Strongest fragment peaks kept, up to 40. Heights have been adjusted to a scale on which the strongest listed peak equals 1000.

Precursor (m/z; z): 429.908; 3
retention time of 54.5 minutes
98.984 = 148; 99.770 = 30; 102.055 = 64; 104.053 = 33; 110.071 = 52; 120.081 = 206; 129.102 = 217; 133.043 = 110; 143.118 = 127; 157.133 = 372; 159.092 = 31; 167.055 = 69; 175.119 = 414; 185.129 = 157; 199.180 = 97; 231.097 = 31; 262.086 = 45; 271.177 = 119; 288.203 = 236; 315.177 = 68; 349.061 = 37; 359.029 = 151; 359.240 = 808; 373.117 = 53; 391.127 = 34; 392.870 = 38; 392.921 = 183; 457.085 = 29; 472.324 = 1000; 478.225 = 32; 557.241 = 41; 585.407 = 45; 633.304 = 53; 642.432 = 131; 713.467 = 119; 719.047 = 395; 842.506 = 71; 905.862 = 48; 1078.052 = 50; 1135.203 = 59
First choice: AIC[Carbamidomethyl]TEAGLLALR
Estimated probability: 99%
Mods: carbamidomethylation on C3 | Molecular formula: C55H98N16O17S | Theoretical neutral mass: 1286.7017 Da | Bonds covered: 9 of 11 | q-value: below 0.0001 | Order not fixed by the main ion series: A1-I2, C3-T4
Interpreted peaks: imm. E (102.055), imm. C(cam) (133.043), a2 (157.133), y1 (175.119), b2 (185.129), int(TE) (231.097), int(C[Carbamidomethyl]T) (262.086), y2-NH3 (271.177), y2 (288.203), y3 (359.240), int(C[Carbamidomethyl]TE-H2O) (373.117), int(C[Carbamidomethyl]TE) (391.127), y4 (472.324), b5-H2O (557.241), y5 (585.407), y6 (642.432), y7 (713.467), y8 (842.506)

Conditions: Organism: Schistosoma mansoni. Experimental condition: material: esophageal fragment; time: adult, 45 days after mouse infection. The protein sample was treated with trypsin for digestion.